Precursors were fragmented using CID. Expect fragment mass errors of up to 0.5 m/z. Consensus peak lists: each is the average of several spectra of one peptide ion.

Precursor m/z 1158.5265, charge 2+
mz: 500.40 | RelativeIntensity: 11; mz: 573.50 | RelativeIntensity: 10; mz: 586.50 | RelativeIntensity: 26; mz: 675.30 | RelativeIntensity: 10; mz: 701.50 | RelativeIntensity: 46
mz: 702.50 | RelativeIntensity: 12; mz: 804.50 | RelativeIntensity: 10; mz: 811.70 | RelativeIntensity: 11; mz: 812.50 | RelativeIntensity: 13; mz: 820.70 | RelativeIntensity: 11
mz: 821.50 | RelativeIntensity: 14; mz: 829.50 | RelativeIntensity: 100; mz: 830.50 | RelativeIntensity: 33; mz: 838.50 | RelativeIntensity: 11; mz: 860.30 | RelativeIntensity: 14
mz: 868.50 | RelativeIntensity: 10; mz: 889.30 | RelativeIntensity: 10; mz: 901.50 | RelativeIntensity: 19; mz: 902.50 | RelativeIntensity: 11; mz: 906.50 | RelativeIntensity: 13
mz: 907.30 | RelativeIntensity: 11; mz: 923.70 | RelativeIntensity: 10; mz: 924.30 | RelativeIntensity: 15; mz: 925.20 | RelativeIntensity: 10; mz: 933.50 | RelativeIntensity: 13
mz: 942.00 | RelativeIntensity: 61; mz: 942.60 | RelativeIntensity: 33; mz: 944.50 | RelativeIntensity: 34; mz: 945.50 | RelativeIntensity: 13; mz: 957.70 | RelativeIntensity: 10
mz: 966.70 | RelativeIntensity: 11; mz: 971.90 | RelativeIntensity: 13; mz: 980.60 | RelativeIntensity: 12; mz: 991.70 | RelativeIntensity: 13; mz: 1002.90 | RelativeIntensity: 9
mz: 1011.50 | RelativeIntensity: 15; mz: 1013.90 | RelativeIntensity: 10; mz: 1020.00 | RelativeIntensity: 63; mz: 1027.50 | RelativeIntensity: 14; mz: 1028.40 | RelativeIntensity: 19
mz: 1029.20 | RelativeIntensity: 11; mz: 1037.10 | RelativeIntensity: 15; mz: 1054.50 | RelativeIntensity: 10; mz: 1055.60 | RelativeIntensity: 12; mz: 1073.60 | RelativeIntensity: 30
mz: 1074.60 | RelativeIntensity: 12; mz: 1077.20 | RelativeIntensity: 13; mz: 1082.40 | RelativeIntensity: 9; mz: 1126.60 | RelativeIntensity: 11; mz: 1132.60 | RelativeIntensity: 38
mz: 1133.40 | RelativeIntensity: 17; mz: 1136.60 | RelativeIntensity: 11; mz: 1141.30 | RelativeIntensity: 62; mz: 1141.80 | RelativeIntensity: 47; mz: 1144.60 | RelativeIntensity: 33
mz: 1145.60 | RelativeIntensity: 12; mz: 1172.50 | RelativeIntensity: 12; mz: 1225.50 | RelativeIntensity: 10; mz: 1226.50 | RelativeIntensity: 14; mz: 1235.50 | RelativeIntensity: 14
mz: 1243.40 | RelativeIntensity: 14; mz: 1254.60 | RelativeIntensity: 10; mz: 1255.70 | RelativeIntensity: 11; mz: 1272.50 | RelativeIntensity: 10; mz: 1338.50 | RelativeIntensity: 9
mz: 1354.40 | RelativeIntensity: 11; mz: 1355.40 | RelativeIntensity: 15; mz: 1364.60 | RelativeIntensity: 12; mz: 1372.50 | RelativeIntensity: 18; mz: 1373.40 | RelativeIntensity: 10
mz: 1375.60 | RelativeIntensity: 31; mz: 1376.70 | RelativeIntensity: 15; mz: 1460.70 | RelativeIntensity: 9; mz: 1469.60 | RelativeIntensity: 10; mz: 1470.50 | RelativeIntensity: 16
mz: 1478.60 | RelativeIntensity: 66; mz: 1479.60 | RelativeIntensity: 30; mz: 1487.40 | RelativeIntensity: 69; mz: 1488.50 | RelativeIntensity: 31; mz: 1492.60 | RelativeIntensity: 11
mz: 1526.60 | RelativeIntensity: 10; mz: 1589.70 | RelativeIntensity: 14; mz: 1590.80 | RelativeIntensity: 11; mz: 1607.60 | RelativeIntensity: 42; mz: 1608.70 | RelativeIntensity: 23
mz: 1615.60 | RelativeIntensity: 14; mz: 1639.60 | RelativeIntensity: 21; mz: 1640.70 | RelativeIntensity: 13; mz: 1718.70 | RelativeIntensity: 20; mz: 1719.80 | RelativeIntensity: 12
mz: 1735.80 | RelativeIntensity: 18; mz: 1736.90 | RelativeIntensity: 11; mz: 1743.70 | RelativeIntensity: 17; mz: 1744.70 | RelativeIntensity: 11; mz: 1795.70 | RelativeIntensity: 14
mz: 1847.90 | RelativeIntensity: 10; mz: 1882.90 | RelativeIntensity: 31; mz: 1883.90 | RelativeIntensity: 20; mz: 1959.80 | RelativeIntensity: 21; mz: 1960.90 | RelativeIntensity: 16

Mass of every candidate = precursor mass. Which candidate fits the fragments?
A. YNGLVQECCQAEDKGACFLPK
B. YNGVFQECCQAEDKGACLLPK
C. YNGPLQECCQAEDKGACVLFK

Pick B, YNGVFQECCQAEDKGACLLPK. Matched b and y fragment ions: 12 for A, 29 for B and 7 for C.

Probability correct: 0.99
Labelled peaks:
* 573.50 = y5
* 701.50 = y7
* 702.50 = y7 M+1
* 804.50 = y15(2+)
* 812.50 = y8-17
* 829.50 = y8
* 830.50 = y8 M+1
* 838.50 = b7
* 868.50 = y16(2+)
* 924.30 = b8-17
* 925.20 = b8-17 M+1
* 942.00 = y17(2+)
* 944.50 = y9
* 945.50 = y9 M+1
* 991.70 = y18(2+)
* 1020.00 = y19(2+)
* 1027.50 = b9-17
* 1055.60 = y10-18
* 1073.60 = y10
* 1074.60 = y10 M+1
* 1126.60 = y11-18
* 1144.60 = y11
* 1145.60 = y11 M+1
* 1172.50 = b10
* 1225.50 = b11-18
* 1226.50 = b11-17
* 1243.40 = b11
* 1254.60 = y12-18
* 1272.50 = y12
* 1372.50 = b12
* 1373.40 = b12 M+1
* 1375.60 = y13
* 1376.70 = y13 M+1
* 1460.70 = y14-18
* 1469.60 = b13-18
* 1470.50 = b13-17
* 1478.60 = y14
* 1479.60 = y14 M+1
* 1487.40 = b13
* 1488.50 = b13 M+1
* 1589.70 = y15-18
* 1590.80 = y15-18 M+1
* 1607.60 = y15
* 1608.70 = y15 M+1
* 1615.60 = b14
* 1735.80 = y16
* 1736.90 = y16 M+1
* 1743.70 = b16
* 1744.70 = b16 M+1
* 1882.90 = y17
* 1883.90 = y17 M+1
* 1959.80 = b18
* 1960.90 = b18 M+1